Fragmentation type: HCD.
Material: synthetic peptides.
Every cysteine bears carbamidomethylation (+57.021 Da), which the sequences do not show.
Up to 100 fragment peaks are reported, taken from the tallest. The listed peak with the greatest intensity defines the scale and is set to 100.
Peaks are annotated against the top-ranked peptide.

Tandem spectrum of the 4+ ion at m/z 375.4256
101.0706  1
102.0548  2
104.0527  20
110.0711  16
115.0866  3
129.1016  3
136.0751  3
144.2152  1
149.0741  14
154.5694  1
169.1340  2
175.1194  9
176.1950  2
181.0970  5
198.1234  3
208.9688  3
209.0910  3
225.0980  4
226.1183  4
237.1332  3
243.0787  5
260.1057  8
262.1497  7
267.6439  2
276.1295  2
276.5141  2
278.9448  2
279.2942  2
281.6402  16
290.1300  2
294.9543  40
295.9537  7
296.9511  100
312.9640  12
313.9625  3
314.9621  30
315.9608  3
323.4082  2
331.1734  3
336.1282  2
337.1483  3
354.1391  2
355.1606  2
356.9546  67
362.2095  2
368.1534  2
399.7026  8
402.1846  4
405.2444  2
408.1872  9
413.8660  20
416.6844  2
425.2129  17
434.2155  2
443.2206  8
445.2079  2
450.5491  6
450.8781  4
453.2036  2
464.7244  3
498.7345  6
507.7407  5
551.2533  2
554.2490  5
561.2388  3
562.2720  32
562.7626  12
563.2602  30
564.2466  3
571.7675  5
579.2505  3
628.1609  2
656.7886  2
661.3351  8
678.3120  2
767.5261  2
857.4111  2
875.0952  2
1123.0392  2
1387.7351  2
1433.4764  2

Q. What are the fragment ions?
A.
| m/z | ion |
|---|---|
| 562.27 | y4 |
| 563.26 | y9-NH3²⁺ |
| 413.87 | y10³⁺ |
| 104.05 | immonium M |
| 425.21 | y3 |
| 110.07 | immonium H |
| 281.64 | y4²⁺ |
| 562.76 | y9-H2O²⁺ |
| 175.12 | y1 |
| 408.19 | y3-NH3 |
| 661.34 | y5 |
| 260.11 | b2 |
| 443.22 | y7²⁺ |
| 399.70 | y6²⁺ |
| 262.15 | y2 |
| 498.73 | y8-H2O²⁺ |
| 243.08 | b2-NH3 |
| 507.74 | y8²⁺ |
| 571.77 | y9²⁺ |
| 579.25 | int(PQESH) |
| 136.08 | immonium Y |
| 331.17 | y5²⁺ |
| 337.15 | int(PQE-H2O) |
| 355.16 | int(PQE) |
| 336.13 | int(ESH-H2O) |
| 102.05 | immonium E |
| 434.22 | y7-H2O²⁺ |
| 354.14 | int(ESH) |
| 101.07 | immonium Q |

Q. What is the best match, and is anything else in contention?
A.
  MQPQESHVHYSR, confident, 99%

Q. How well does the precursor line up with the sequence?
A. Expected m/z 375.4269; deviation -3.3 ppm.

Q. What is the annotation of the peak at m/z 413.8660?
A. The ion at m/z 413.8660 is y10³⁺, corresponding to the last 10 residues (PQESHVHYSR), charge 3+.

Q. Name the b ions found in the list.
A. b2.

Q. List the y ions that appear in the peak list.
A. y1, y2, y3, y4, y5, y6, y7, y8, y9 and y10.